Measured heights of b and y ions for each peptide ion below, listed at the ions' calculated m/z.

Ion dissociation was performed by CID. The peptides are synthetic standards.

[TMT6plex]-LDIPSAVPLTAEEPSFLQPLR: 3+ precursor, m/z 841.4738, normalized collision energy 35
313.703	2	y5++
343.254	6	b1
385.256	33	y3
387.237	2	y6++
430.753	2	y7++
458.281	4	b2
479.279	8	y8++
513.314	23	y4
543.801	6	y9++
571.365	11	b3
608.322	1	y10++
626.398	15	y5
643.841	2	y11++
668.418	3	b4
694.364	6	y12++
755.450	7	b5
773.467	11	y6
799.433	34	y14++
826.487	44	b6
860.499	3	y7
884.486	2	y16++
925.556	100	b7
928.002	2	y17++
957.552	67	y8
976.528	5	y18++
1022.608	1	b8
1033.070	9	y19++
1086.594	14	y9
1090.583	3	y20++
1135.692	8	b9
1215.637	11	y10
1236.740	5	b10
1286.674	2	y11
1307.777	6	b11
1387.722	2	y12
1436.820	5	b12
1565.862	11	b13
1597.858	2	y14

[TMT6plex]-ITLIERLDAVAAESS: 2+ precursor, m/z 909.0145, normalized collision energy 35
343.254	11	b1
444.302	5	b2
464.199	2	y5
534.853	2	b7++
557.386	9	b3
563.267	2	y6
592.366	54	b8++
627.885	12	b9++
634.304	2	y7
670.470	10	b4
677.419	27	b10++
712.937	48	b11++
748.456	48	b12++
799.513	25	b5
812.977	100	b13++
856.493	36	b14++
862.415	1	y9
955.614	3	b6
1018.516	8	y10
1068.698	3	b7
1147.559	5	y11
1183.725	12	b8
1254.762	7	b9
1260.643	6	y12
1353.830	13	b10
1373.727	4	y13
1424.867	6	b11
1474.775	23	y14
1495.905	4	b12
1624.947	1	b13

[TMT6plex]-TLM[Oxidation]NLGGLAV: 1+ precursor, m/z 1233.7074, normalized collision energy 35
444.302	6	b2
591.337	6	b3
643.377	1	y7
705.380	12	b4
790.413	9	y8
818.464	32	b5
875.486	13	b6
903.497	1	y9
932.507	20	b7
1045.591	94	b8
1116.628	100	b9

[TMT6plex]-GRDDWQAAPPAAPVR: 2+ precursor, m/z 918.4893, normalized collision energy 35
371.240	2	y3
442.277	2	y4
443.293	8	b2
529.764	2	b7++
558.320	20	b3
610.367	2	y6
613.809	2	b9++
673.347	70	b4
697.854	8	b11++
707.420	30	y7
733.373	10	b12++
778.457	6	y8
831.433	12	b14++
849.494	6	y9
859.426	6	b5
977.553	8	y10
987.485	4	b6
1058.522	8	b7
1129.559	24	b8
1163.632	100	y11
1278.659	30	y12
1393.686	10	y13
1394.701	8	b11
1465.739	8	b12
1661.860	8	b14

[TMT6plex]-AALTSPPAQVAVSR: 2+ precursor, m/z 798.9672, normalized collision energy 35
301.207	24	b1
365.714	2	y7++
372.244	38	b2
432.257	6	y4
462.767	6	y9++
485.328	40	b3
506.283	2	y10++
531.325	4	y5
556.807	1	y11++
586.376	42	b4
648.867	2	y13++
659.383	6	y6
673.408	55	b5
730.421	8	y7
770.461	12	b6
827.473	11	y8
867.514	3	b7
924.526	100	y9
938.551	7	b8
1011.558	44	y10
1066.609	5	b9
1112.606	58	y11
1165.678	7	b10
1225.690	22	y12
1236.715	4	b11
1296.727	25	y13
1335.783	4	b12
1422.815	7	b13

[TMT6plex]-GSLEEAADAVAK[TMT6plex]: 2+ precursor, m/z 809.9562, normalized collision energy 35
287.192	3	b1
374.224	7	b2
376.276	25	y1
402.245	4	y6++
447.313	21	y2
487.308	13	b3
502.285	2	y8++
546.381	18	y3
616.350	35	b4
617.418	100	y4
623.348	9	y10++
666.864	7	y11++
732.445	33	y5
745.393	91	b5
803.482	10	y6
816.430	9	b6
874.520	25	y7
887.467	16	b7
1002.494	77	b8
1003.562	57	y8
1073.531	18	b9
1132.605	10	y9
1172.600	21	b10
1243.637	12	b11
1245.689	7	y10
1332.721	2	y11

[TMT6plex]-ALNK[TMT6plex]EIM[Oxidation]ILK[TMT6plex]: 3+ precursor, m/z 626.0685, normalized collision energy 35
301.207	8	b1
301.726	2	y3++
375.243	2	y4++
376.276	24	y1
414.291	6	b2
431.785	2	y5++
443.300	13	b4++
489.360	30	y2
507.821	92	b5++
528.334	6	b3
564.363	100	b6++
602.444	26	y3
637.881	17	b7++
674.936	5	y7++
694.423	16	b8++
731.957	9	y8++
749.479	18	y4
750.965	18	b9++
788.499	10	y9++
862.563	19	y5
991.606	2	y6
1014.635	2	b5
1127.719	2	b6

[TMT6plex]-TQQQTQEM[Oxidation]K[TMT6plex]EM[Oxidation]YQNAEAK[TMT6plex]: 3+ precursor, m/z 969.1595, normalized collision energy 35
447.313	50	y2
853.943	50	b10++
916.968	100	y11++
944.500	50	b6
1073.542	50	b7
1230.083	100	b16++

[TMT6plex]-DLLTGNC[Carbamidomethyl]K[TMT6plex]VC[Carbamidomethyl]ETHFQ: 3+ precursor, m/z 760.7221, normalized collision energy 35
294.145	4	y2
345.197	14	b1
431.204	6	y3
458.281	4	b2
460.700	1	y7++
532.251	7	y4
571.365	11	b3
639.329	11	y8++
661.294	6	y5
672.413	9	b4
680.887	25	b8++
719.344	11	y9++
729.434	22	b5
730.421	63	b9++
776.366	2	y10++
804.877	4	y11++
810.436	13	b10++
821.325	6	y6
843.477	9	b6
855.401	8	y12++
874.957	92	b11++
911.943	15	y13++
920.393	8	y7
925.481	100	b12++
968.485	12	y14++
994.011	31	b13++
1003.508	5	b7
1067.545	7	b14++

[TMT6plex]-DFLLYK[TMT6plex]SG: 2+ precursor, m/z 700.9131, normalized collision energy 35
345.197	37	b1
492.266	42	b2
520.329	28	y3
528.818	1	y7++
605.350	100	b3
619.881	81	b6++
663.397	32	b7++
683.393	60	y4
718.434	47	b4
796.477	56	y5
881.497	27	b5
909.561	33	y6
1056.629	44	y7

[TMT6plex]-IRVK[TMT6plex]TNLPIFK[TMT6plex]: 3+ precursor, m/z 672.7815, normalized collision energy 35
343.254	4	b1
367.244	4	y4++
376.276	26	y1
478.344	3	b4++
499.355	3	b2
523.344	39	y2
528.868	3	b5++
585.890	86	b6++
598.424	3	b3
636.428	14	y3
642.432	57	b7++
690.958	16	b8++
709.960	3	y8++
733.481	100	y4
747.500	29	b9++
759.495	9	y9++
821.034	17	b10++
837.545	4	y10++
846.565	8	y5
960.608	3	y6
1061.656	2	y7
1170.772	4	b6
1283.856	8	b7
1493.993	2	b9

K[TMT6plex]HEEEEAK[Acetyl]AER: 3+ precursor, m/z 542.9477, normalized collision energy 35
175.119	9	y1
188.103	1	y3++
248.166	99	b2++
273.156	1	y4++
304.162	53	y2
308.674	2	y5++
312.687	100	b3++
373.196	2	y6++
375.199	38	y3
377.208	77	b4++
437.717	1	y7++
441.730	65	b5++
495.324	91	b2
502.238	2	y8++
506.251	66	b6++
545.304	2	y4
566.759	6	y9++
616.341	57	y5
624.367	8	b3
626.822	40	b8++
635.289	11	y10++
662.341	23	b9++
726.862	14	b10++
745.384	43	y6
753.409	4	b4
874.427	47	y7
882.452	2	b5
1003.469	37	y8
1082.532	1	b7

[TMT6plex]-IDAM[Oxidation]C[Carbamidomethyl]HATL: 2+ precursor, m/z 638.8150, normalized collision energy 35
343.254	2	b1
410.178	1	y7++
441.246	13	y4
458.281	15	b2
487.225	59	b6++
522.744	100	b7++
529.318	3	b3
573.268	92	b8++
601.276	5	y5
676.354	6	b4
819.349	8	y7
836.384	11	b5
934.376	2	y8
973.443	5	b6

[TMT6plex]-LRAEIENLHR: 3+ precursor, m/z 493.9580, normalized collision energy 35
156.593	7	y2++
175.119	50	y1
250.181	13	b2++
270.156	7	y4++
312.178	13	y2
343.254	7	b1
350.221	47	b4++
391.219	3	y6++
406.763	7	b5++
425.262	17	y3
471.285	60	b6++
499.355	3	b2
528.306	87	b7++
539.305	43	y4
569.310	3	y9++
584.848	73	b8++
653.377	100	b9++
668.347	23	y5
781.432	20	y6
981.511	3	y8
1055.605	7	b7
1168.689	23	b8